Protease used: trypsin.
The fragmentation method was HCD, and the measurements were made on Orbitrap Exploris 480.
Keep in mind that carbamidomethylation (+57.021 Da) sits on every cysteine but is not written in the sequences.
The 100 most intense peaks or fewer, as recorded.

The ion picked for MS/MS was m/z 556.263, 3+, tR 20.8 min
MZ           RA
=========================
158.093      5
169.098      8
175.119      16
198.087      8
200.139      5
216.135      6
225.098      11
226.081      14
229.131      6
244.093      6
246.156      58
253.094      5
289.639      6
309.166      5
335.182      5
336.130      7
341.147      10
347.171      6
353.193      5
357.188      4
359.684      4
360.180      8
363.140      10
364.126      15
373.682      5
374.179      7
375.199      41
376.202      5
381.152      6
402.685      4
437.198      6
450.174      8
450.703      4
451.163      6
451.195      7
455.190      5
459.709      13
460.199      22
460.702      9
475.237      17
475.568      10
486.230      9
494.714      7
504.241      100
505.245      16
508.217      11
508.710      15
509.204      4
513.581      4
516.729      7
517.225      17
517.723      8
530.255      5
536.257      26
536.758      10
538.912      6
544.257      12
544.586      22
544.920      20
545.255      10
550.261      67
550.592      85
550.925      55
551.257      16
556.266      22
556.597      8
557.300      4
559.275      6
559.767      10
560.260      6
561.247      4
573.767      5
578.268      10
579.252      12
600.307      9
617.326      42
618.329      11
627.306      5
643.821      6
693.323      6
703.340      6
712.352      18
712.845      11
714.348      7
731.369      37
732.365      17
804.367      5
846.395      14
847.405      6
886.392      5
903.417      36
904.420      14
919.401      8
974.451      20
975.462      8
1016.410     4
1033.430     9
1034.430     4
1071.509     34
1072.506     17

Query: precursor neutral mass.
1665.767 Da, where the mass equals 3 times (m/z − 1.00728).

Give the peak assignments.
175.119 y1 +R
246.156 y2 +A
375.199 y3 +E
504.241 y4 +E
617.326 y5 +L
309.166 y5^2
731.369 y6 +N
846.395 y7 +D
903.417 y8 +G
974.451 y9 +A
1071.509 y10 +P
536.257 y10^2
600.307 y11^2 +K
643.821 y12^2 +S
712.352 y13^2 +H
475.237 y13^3
513.581 y14^3 +D
244.093 b2 +QD
381.152 b3 +H
347.171 b6^2 +SKP
158.093 y1-17
229.131 y2-17
357.188 y3-18
486.230 y4-18
714.348 y6-17
886.392 y8-17
703.340 y13-18^2
226.081 b2-18
363.140 b3-18
364.126 b3-17
450.174 b4-18
451.163 b4-17
578.268 b5-18
579.252 b5-17
289.639 b5-18^2
373.682 b7-18^2
374.179 b7-17^2
804.367 b8-17
402.685 b8-17^2
459.709 b9-18^2
460.199 b9-17^2
1033.430 b10-17
516.729 b10-18^2
517.225 b10-17^2
573.767 b11-17^2
550.261 precursor-18^3
550.592 precursor-17^3
556.266 precursor^3
169.098 int(PA)
216.135 int(SK)
225.098 int(HS)
253.094 int(DH)
335.182 int(HSK-18)
341.147 int(PAGD)
353.193 int(HSK)
455.190 int(PAGDN)
376.202 y3+i
460.702 b9-17^2+i
475.568 y13^3+i
505.245 y4+i
517.723 b10-17^2+i
536.758 y10^2+i
550.925 precursor-17^3+i
551.257 precursor-17^3+2i
556.597 precursor^3+i
618.329 y5+i
732.365 y6+i
847.405 y7+i
904.420 y8+i
975.462 y9+i
1034.430 b10-17+i
1072.506 y10+i

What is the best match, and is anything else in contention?
QDHSKPAGDNLEEAR, probability 0.99